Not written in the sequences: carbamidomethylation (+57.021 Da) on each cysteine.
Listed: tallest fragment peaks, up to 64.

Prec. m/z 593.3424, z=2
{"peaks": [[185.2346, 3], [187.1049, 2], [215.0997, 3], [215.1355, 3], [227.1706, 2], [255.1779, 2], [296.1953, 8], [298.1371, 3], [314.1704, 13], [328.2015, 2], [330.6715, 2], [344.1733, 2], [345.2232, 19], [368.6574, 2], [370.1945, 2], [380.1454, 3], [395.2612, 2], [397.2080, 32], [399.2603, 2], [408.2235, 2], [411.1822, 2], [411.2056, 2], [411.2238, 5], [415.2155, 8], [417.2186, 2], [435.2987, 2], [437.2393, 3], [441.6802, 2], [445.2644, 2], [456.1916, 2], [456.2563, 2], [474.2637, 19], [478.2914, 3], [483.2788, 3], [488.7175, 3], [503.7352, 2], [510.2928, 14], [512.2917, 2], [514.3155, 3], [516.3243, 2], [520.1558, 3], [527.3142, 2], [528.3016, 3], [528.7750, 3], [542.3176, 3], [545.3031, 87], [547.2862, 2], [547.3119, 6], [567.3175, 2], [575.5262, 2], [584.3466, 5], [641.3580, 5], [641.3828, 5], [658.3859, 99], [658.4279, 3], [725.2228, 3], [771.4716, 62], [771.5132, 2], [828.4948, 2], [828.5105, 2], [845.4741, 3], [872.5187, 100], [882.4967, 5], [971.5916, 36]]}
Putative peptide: DVVTLLAEGLR, 0.99
Monoisotopic mass: 1184.6765 Da | Mass error: -5.3 ppm | Share of listed intensity explained: 81% | Backbone bonds with an ion: 7 of 10 | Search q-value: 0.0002 | Measured neutral mass: 1184.670 Da | Residues the ladder does not order: D1-V2, G9-R11
Peak identities: 345.2232: y3+, 474.2637: y4+, 545.3031: y5+, 658.3859: y6+, 771.4716: y7+, 872.5187: y8+, 971.5916: y9+, 215.0997: b2+, 314.1704: b3+, 415.2155: b4+, 528.3016: b5+, 641.3828: b6+, 328.2015: y3-NH3+, 456.2563: y4-H2O+, 641.3580: y6-NH3+, 527.3142: y10-NH3++, 397.2080: b4-H2O+, 510.2928: b5-H2O+, 187.1049: a2+, 399.2603: internal TLLA

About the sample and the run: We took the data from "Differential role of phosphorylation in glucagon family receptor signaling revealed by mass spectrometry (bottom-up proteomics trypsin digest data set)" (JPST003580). The specimen is from Homo sapiens. Protease: trypsin.